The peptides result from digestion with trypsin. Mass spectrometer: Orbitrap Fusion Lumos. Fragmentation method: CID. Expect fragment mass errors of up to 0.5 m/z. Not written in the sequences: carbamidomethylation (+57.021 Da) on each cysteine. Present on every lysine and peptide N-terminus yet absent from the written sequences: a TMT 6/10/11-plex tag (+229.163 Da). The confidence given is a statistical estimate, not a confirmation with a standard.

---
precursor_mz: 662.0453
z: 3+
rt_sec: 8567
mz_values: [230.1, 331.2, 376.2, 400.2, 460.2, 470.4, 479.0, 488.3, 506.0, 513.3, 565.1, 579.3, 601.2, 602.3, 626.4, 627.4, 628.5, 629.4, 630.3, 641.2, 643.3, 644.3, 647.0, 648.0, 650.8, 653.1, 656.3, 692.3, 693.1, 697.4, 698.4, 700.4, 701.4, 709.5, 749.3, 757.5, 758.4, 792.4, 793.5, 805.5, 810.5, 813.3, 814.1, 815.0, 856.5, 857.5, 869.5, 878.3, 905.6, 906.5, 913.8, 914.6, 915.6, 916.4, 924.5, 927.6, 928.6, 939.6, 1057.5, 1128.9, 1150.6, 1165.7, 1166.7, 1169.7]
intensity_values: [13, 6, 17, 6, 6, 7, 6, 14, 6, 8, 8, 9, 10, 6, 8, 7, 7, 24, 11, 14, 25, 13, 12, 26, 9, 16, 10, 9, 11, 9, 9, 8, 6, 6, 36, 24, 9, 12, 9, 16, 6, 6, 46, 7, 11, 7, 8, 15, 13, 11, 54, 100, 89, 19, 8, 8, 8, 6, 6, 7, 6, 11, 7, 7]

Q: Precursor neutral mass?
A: By the relation M = (m/z − 1.00728) × 3, M is 1983.114 Da.

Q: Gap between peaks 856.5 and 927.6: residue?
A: The gap equals 71.1 and corresponds to alanine (A), which has a residue mass of 71.0.

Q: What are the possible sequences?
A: EEIVGVATFYNRK [near certain, 99%]

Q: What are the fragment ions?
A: 749.3 = y(11)^2; 643.3 = y(9)^2; 757.5 = b(5); 629.4 = y(3)-NH3; 376.2 = y(1); 488.3 = b(2); 792.4 = y(4)-NH3; 856.5 = b(6); 630.3 = y(3)-NH3 isotope; 656.3 = precursor-H2O^3; 601.2 = b(3); 758.4 = b(5) isotope; 579.3 = b(9)-H2O^2; 692.3 = y(10)^2; 927.6 = b(7); 565.1 = y(7)^2; 700.4 = b(4); 857.5 = b(6) isotope; 479.0 = y(5)^2; 1057.5 = y(6); 939.6 = y(5)-NH3; 331.2 = a(1); 460.2 = a(2); 506.0 = b(8)-H2O^2

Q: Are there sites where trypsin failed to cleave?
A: 1, located after R12.

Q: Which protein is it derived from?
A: Rod cGMP-specific 3',5'-cyclic phosphodiesterase subunit alpha (Pde6a, P27664), residues 395 to 407 (shared; other genes: 1).

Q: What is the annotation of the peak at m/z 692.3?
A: Ion: y(10)^2. m/z: 692.3. Corresponds to the last 10 residues (VGVATFYNRK), charge 2+.